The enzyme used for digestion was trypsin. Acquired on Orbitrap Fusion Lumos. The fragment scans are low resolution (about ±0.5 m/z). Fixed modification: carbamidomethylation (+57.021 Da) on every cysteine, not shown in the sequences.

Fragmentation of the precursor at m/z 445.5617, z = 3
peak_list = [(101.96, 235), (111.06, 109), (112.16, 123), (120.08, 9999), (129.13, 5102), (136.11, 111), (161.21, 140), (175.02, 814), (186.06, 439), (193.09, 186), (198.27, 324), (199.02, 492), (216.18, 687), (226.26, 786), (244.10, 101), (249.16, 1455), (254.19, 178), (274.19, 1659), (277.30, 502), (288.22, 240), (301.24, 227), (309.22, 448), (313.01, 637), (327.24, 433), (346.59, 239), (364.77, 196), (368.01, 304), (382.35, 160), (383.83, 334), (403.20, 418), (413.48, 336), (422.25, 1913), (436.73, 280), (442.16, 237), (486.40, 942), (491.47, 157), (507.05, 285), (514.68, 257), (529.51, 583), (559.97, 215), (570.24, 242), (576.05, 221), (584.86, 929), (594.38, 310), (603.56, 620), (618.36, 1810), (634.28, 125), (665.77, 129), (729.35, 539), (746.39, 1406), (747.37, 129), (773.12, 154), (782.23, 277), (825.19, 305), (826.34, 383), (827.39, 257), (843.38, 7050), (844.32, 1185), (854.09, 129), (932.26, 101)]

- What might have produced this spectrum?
  FESKPQSQEVR
Probability: 0.99
Runners-up: none close

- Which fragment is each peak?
  * 120.08 = immonium F
* 175.02 = y1+
* 249.16 = a2+
* 274.19 = y2+
* 403.20 = y3+
* 422.25 = y7++
* 486.40 = y8++
* 594.38 = y10++
* 618.36 = y5+
* 729.35 = y6-NH3+
* 746.39 = y6+
* 747.37 = y6+ 13C
* 843.38 = y7+
* 844.32 = y7+ 13C

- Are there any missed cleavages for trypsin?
  None.

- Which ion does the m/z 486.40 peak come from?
  Ion y8++ is the peak at m/z 486.40: the last 8 residues (KPQSQEVR), charge 2+.

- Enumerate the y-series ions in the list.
  y1, y2, y3, y5, y6, y7, y8 and y10.